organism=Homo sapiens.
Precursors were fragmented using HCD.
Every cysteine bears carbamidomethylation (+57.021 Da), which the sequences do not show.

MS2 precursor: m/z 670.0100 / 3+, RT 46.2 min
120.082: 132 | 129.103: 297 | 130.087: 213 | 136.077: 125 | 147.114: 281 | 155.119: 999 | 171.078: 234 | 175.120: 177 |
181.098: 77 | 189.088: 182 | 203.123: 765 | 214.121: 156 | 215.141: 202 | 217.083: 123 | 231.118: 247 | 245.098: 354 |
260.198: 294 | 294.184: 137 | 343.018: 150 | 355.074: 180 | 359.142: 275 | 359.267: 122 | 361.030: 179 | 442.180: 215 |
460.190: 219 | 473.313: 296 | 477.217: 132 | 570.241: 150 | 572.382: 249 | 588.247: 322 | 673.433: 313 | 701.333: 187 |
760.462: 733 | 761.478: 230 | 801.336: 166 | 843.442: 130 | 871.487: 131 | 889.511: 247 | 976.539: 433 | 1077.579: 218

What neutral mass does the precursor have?
In daltons, 2007.008, from (m/z − 1.00728) × 3.

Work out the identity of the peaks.
147.114 -> y1+, 260.198 -> y2+, 359.267 -> y3+, 473.313 -> y4+, 572.382 -> y5+, 673.433 -> y6+, 760.462 -> y7+, 889.511 -> y8+, 976.539 -> y9+, 1077.579 -> y10+, 231.118 -> b2+, 129.103 -> y1-H2O+, 130.087 -> y1-NH3+, 871.487 -> y8-H2O+, 801.336 -> b7-NH3+, 203.123 -> a2+, 171.078 -> internal TS-H2O, 189.088 -> internal TS, 214.121 -> internal VN, 215.141 -> internal LT, 217.083 -> internal SE, 245.098 -> internal PM(ox), 359.142 -> internal PM(ox)N, 460.190 -> internal PM(ox)NT, 588.247 -> internal PM(ox)NTQ, 701.333 -> internal PM(ox)NTQL

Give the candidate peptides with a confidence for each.
VMPM(ox)NTQLTSESTVNVLK
Reliability: very likely, 95%

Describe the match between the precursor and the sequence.
With a calculated m/z of 670.0078, the error comes to +3.2 ppm.

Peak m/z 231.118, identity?
m/z 231.118 is assigned as b2+, that is, the first 2 residues (VM), charge 1+.